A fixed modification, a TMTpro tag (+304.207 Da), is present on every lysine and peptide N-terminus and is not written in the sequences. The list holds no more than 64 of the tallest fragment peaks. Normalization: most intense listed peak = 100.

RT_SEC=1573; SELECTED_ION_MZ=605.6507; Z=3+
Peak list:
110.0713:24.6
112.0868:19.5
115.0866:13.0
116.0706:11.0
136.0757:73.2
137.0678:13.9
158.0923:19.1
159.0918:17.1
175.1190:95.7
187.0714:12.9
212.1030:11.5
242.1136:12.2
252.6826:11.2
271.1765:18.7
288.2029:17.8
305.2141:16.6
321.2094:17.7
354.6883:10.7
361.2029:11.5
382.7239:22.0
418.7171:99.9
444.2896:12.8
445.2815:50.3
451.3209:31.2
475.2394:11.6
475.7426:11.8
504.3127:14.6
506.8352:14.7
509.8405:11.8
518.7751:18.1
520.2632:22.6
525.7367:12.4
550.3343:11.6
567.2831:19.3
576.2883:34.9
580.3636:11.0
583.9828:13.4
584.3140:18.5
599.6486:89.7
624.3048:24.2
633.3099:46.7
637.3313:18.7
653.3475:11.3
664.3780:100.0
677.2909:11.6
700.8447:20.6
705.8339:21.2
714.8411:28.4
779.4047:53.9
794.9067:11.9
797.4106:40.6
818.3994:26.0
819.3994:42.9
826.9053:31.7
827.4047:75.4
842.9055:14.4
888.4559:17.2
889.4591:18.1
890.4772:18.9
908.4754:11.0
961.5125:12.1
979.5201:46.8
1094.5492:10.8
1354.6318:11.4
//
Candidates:
1) RM[Oxidation]EDALDNYVIR [0.99]
Modified residues: oxidation on M2
Elemental formula: C71[13C]7H128N20[15N]2O25S
Matched intensity: 43%
Taxon: Mus musculus
Order not fixed by the main ion series: M2-L6
Peak labels: y1 at 175.1190, y2 at 288.2029, y4 at 550.3343, y5 at 664.3780, y6 at 779.4047, y11 at 1354.6318, b6++ at 518.7751, b7++ at 576.2883, b8++ at 633.3099, b9++ at 714.8411, y1-NH3 at 158.0923, y2-NH3 at 271.1765, b7-H2O++ at 567.2831, b8-H2O++ at 624.3048, b9-H2O++ at 705.8339, parent-H2O+++ at 599.6486, internal-DA at 187.0714, Imm-R-NH3 at 112.0868, Imm-Y at 136.0757, tag ion at 305.2141

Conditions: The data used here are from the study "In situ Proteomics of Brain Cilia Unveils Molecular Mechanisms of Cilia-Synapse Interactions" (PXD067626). The sample was taken from Mus musculus. Sample conditions: extract: streptavidin-enriched biotinylated proteins; fraction: fraction 3. Digestion of the proteins employed trypsin. The technique used to fragment the peptides was HCD.